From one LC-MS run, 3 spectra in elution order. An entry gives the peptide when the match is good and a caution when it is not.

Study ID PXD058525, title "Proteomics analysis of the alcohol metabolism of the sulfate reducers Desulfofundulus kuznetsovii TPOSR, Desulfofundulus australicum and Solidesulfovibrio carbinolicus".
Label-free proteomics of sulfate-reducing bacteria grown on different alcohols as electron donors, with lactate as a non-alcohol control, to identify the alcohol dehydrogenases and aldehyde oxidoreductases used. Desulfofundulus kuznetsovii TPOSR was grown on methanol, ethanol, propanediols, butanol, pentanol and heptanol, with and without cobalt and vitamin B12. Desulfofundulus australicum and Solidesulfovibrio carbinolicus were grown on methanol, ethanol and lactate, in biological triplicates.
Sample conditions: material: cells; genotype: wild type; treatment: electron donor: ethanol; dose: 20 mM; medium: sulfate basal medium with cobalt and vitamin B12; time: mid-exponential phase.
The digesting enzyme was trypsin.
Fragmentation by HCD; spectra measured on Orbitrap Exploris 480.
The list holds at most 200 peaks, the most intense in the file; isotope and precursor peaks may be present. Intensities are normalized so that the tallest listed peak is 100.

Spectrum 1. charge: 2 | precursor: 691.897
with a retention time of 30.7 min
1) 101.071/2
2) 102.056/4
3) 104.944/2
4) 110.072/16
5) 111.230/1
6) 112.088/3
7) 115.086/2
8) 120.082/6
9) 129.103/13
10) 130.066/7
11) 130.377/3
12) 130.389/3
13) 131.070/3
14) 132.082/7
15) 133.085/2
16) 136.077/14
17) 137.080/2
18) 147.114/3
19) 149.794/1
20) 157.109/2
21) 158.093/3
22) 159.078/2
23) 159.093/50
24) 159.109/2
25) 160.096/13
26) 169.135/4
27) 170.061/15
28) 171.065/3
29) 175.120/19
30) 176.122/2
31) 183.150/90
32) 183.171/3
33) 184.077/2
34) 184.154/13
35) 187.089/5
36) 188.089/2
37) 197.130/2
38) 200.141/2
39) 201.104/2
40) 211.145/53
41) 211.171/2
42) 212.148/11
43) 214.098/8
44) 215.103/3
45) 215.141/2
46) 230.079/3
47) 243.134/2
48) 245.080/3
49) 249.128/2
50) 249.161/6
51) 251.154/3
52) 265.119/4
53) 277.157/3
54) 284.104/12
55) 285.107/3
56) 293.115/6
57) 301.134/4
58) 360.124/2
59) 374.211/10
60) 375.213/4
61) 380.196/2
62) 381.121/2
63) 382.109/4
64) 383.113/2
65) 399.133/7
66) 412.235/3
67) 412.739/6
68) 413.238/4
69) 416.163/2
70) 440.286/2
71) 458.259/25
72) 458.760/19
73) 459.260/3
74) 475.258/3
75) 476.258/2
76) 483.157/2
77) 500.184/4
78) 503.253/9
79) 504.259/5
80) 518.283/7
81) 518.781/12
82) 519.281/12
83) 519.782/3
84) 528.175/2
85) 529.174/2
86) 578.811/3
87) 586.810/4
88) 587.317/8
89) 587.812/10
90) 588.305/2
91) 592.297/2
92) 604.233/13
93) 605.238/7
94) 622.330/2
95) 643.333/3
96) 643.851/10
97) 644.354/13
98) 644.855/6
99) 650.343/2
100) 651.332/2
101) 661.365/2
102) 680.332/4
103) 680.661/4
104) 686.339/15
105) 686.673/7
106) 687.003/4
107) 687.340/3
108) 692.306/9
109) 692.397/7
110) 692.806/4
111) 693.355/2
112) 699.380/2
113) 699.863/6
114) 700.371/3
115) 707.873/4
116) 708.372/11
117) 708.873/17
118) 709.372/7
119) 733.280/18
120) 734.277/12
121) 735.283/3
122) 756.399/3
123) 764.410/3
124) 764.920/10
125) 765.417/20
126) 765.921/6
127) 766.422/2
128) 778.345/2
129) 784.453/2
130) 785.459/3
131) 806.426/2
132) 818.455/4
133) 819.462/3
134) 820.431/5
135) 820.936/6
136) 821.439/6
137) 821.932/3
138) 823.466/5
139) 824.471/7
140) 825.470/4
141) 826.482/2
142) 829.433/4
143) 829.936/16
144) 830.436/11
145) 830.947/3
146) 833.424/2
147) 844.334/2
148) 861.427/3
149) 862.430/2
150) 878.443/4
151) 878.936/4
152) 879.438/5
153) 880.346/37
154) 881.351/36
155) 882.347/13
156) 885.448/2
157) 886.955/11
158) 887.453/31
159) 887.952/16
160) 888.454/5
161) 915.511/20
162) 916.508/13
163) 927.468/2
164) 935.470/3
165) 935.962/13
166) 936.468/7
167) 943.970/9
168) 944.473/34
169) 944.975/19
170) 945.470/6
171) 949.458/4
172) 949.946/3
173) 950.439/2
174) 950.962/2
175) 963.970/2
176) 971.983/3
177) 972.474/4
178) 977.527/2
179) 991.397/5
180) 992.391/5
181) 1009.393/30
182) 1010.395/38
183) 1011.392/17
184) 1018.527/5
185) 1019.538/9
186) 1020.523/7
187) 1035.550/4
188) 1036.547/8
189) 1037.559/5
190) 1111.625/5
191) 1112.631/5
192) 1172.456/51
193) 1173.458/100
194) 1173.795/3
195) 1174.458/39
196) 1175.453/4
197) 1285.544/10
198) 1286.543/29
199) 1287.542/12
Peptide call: TGLPVPPGFAVTAR - 30%
Peak labels: 112.09: Imm-R-NH3, 120.08: Imm-F, 157.11: y1-H2O+, 158.09: y1-NH3+, 159.08: b2+, 175.12: y1+, 176.12: y1+ isotope, 458.26: y9++, 458.76: y9++ isotope, 459.26: y9++ 2nd isotope, 818.46: y8+, 819.46: y8+ isotope, 915.51: y9+, 916.51: y9+ isotope, 1111.63: y11+, 1112.63: y11+ isotope

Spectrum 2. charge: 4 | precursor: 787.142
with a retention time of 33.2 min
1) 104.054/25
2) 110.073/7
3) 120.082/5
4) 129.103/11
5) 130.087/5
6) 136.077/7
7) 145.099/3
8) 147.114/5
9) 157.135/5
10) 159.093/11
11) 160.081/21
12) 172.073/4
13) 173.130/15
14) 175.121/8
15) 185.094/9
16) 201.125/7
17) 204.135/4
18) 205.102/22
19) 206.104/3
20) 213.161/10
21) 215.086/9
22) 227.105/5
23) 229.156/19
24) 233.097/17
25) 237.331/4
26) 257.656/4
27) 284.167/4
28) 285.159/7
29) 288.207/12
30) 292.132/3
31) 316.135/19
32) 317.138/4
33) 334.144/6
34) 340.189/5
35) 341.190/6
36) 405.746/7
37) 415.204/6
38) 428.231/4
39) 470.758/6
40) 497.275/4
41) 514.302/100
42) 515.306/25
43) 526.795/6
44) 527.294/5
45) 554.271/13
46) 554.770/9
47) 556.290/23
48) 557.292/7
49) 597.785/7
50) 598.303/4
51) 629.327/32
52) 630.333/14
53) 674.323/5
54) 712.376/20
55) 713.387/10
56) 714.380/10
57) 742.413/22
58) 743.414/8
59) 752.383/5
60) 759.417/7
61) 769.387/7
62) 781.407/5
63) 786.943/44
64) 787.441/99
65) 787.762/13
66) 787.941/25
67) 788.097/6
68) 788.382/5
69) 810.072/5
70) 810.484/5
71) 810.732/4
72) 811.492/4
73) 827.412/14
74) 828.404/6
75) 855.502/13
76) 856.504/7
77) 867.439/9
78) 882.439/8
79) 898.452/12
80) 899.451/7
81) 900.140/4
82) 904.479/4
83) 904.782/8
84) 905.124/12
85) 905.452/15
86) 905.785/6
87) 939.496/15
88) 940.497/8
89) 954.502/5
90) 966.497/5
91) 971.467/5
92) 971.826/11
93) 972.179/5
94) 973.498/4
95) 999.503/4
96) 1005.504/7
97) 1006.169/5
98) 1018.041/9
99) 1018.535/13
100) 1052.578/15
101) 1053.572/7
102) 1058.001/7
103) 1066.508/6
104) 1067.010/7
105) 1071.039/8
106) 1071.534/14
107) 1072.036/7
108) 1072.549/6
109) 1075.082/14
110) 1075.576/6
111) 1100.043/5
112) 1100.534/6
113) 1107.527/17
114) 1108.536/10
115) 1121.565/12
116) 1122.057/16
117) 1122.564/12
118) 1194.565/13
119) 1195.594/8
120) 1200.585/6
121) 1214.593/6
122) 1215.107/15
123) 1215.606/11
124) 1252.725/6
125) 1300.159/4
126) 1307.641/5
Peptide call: not identified
Part of the spectrum fits: VRLTDEPAGLLSPEEYEELAK, charge 3, m/z 787.08; its peaks: 147.11: y1+, 714.38: b6+, 752.38: y6+, 939.50: b9+, 1052.58: b10+, 1107.53: y9+, 1307.64: y11+

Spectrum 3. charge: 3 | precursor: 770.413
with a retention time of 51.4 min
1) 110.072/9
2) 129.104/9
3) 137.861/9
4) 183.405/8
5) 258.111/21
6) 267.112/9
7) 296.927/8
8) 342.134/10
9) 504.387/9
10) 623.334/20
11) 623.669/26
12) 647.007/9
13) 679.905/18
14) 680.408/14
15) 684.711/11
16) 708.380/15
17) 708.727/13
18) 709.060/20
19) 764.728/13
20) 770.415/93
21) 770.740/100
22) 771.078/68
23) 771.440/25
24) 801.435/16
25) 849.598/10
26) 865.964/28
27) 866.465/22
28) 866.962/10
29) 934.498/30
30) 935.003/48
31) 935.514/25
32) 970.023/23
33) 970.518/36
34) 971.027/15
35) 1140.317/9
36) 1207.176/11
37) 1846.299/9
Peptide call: ADALAHEAGDALRQILNFVER - 90%
Peak labels: 110.07: Imm-H, 258.11: b3+, 679.91: y11++, 680.41: y11++ isotope, 684.71: y18+++, 764.73: precursor-NH3+++, 770.42: precursor+++, 801.44: y14++, 865.96: y15++, 866.47: y15++ isotope, 866.96: y15++ 2nd isotope, 934.50: y16++, 935.00: y16++ isotope, 970.02: y17++, 970.52: y17++ isotope, 971.03: y17++ 2nd isotope